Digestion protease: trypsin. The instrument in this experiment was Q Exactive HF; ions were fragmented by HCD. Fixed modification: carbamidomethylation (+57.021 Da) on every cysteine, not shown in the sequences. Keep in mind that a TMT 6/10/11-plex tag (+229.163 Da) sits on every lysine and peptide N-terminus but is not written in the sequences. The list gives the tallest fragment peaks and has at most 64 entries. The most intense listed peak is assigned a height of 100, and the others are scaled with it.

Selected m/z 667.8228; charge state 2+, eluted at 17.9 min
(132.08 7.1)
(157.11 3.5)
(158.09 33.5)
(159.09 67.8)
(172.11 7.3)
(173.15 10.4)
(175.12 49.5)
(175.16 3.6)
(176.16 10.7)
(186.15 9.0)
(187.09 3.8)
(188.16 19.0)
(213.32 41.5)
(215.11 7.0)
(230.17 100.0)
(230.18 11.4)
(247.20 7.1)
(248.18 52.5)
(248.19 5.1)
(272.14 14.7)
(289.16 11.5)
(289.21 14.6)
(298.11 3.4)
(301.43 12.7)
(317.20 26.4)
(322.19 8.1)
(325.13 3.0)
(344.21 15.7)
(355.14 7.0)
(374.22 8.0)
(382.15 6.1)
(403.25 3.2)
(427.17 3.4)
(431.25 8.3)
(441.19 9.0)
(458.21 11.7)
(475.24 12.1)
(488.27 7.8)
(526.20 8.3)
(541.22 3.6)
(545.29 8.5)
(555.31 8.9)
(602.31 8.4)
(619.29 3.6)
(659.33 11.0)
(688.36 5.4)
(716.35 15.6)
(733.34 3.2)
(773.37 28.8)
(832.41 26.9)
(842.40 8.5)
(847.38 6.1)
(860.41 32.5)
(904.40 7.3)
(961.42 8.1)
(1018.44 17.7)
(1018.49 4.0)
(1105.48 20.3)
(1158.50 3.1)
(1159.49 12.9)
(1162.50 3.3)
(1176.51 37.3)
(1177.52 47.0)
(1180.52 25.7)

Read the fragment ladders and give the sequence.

Precursor neutral mass is 1333.631 Da (m/z 667.8228, charge state 2+).

Series: y; read from: C-terminus; start: water plus a proton (19.018):
y1 175.12: +156.10 = R
y? 289.16: +114.04 = maybe N, or G + G
y? 475.24: +186.08 = W
y? 619.29: +144.05 = a gap that fits G + S (order open)
y? 733.34: +114.05 = maybe N, or G + G
y? 847.38: +114.04 = maybe N, or G + G
y? 904.40: +57.02 = G
y? 961.42: +57.02 = G
y? 1018.44: +57.02 = G
Step from the last y ion to MH+: 316.20 = S with the terminal +229.16

b series, read from the N-terminus, starting from a proton (1.007):
b1 317.20: +316.19 = S with the terminal +229.16
b2 374.22: +57.02 = G
b3 431.25: +57.03 = G
b4 488.27: +57.02 = G
b5 545.29: +57.02 = G
b6 602.31: +57.02 = G
b7 659.33: +57.02 = G
b8 716.35: +57.02 = G
b9 773.37: +57.02 = G
b10 860.41: +87.04 = S

Partial sequence: SGGGGGGGGSW[114.04 Da]R.

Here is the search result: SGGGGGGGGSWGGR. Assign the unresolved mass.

GG weighs 114.043, for the gap of 114.04.
Whole peptide: calculated 1333.633 Da, measured 1333.631.

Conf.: secure
Annotation:
- tag ion, 230.17
- W immonium, 159.09
- y1, 175.12
- y1-NH3, 158.09
- b10, 860.41
- b9, 773.37
- a10, 832.41
- b1, 317.20
- y13, 1018.44
- b8, 716.35
- y3-NH3, 272.14
- a1, 289.21
- y4, 475.24
- y4-NH3, 458.21
- y3, 289.16
- b7, 659.33
- b5, 545.29
- b10-H2O, 842.40
- b6, 602.31
- b3, 431.25
- y12, 961.42
- b2, 374.22
- b4, 488.27
- y11, 904.40
- y2-NH3, 215.11
- y10, 847.38
- a8, 688.36
- y6, 619.29
- y1-H2O, 157.11
- a3, 403.25
- y8, 733.34